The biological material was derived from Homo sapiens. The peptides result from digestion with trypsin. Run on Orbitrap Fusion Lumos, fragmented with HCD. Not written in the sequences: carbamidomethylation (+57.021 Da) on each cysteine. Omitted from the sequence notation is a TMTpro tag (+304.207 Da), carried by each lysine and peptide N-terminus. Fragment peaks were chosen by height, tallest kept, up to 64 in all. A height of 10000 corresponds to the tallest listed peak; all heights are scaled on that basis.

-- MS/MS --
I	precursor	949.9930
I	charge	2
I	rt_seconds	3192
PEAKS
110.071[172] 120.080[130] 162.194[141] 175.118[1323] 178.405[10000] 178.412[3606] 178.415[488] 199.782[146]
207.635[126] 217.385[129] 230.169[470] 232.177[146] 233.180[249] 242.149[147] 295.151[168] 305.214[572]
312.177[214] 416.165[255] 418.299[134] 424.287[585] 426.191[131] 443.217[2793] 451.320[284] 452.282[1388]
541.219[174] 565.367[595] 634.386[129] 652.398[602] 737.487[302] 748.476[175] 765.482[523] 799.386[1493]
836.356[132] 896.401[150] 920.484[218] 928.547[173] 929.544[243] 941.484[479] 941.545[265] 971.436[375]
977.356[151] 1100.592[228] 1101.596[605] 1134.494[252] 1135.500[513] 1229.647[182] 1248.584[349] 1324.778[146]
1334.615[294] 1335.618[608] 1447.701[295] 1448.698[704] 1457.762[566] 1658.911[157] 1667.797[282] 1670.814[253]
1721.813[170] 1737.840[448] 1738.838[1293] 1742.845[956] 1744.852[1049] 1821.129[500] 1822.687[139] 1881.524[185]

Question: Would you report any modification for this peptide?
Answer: Negative.

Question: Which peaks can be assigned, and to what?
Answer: 175.12 [y1] | 312.18 [y2] | 443.22 [y3] | 799.39 [y6] | 971.44 [y8] | 1134.49 [y9] | 1334.62 [y11] | 1447.70 [y12] | 452.28 [b1] | 565.37 [b2] | 652.40 [b3] | 765.48 [b4] | 928.55 [b5] | 1100.59 [b7] | 295.15 [y2-17] | 426.19 [y3-17] | 541.22 [y4-17] | 896.40 [y7-18] | 634.39 [b3-18] | 424.29 [a1] | 737.49 [a4] | 941.48 [p-17^2] | 110.07 [imm. H] | 120.08 [imm. F] | 305.21 [intact tag]

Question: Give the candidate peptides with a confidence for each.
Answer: FLSLYGDQIDMHR [0.99]

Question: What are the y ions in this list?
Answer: y1, y2, y3, y6, y8, y9, y11 and y12.

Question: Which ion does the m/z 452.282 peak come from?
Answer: You are looking at b1 at m/z 452.282, which corresponds to the first residue (F), charge 1+.

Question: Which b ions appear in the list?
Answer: b1, b2, b3, b4, b5 and b7.

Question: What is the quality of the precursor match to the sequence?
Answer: The m/z calculates to 949.9913, so the error is +1.8 ppm.